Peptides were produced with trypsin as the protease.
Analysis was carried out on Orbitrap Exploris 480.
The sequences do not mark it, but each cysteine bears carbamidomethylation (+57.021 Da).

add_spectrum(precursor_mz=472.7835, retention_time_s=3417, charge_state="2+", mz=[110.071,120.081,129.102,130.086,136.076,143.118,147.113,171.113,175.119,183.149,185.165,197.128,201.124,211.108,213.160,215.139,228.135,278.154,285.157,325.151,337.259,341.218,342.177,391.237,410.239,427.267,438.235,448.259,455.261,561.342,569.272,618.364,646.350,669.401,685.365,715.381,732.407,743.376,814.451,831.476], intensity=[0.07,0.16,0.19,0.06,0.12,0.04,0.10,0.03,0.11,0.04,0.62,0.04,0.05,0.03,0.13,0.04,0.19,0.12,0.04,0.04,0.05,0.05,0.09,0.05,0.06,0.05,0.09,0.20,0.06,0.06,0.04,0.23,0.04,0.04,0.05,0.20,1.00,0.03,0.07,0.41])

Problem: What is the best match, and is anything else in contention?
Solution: IVNGLGLMK (confidence 99%)

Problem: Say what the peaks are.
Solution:
y1-H2O 129.10
y1-NH3 130.09
int(GL-CO) 143.12
y1 147.11
int(GL) 171.11
a2 185.17
b2 213.16
int(GLG) 228.14
y2 278.15
int(NGL) 285.16
int(GLGL) 341.22
int(NGLG) 342.18
y3 391.24
y4 448.26
y5 561.34
y6 618.36
y7-NH3 715.38
y7 732.41
y8-NH3 814.45
y8 831.48